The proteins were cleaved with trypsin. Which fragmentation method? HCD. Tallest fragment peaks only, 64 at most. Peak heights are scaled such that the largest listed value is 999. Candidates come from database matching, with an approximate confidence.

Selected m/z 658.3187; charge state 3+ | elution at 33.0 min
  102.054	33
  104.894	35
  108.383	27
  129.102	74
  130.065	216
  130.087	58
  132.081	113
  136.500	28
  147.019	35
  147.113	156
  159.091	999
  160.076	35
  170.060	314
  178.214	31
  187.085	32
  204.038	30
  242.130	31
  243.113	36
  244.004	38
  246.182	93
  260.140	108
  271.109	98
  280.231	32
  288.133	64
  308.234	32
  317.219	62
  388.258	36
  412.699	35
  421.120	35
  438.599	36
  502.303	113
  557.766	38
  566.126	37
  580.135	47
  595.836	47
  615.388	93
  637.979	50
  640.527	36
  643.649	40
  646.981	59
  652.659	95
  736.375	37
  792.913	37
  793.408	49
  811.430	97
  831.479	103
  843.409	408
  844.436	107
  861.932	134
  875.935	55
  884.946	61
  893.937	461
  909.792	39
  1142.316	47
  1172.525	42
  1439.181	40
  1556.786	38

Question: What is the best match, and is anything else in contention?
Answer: WTTYRSM[Oxidation]AEDTINAAVK (99%)

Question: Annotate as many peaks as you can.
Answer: immonium W = 159.091; y(16)²⁺ = 893.937; y(15)²⁺ = 843.409; y(1) = 147.113; y(5) = 502.303; a(2) = 260.140; y(6) = 615.388; y(2) = 246.182; y(1)-H2O = 129.102; b(2) = 288.133; y(3) = 317.219; y(16)-H2O²⁺ = 884.946; y(1)-NH3 = 130.087; y(4) = 388.258; immonium E = 102.054

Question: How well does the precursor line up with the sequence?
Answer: The theoretical m/z is 658.3193, which gives an error of -0.9 ppm.

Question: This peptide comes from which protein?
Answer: Glycerol-3-phosphate dehydrogenase, mitochondrial (GPD2, P43304), residues 437 to 453.

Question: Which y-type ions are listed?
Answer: y1, y2, y3, y4, y5, y6, y15 and y16.

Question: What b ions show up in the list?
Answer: b2.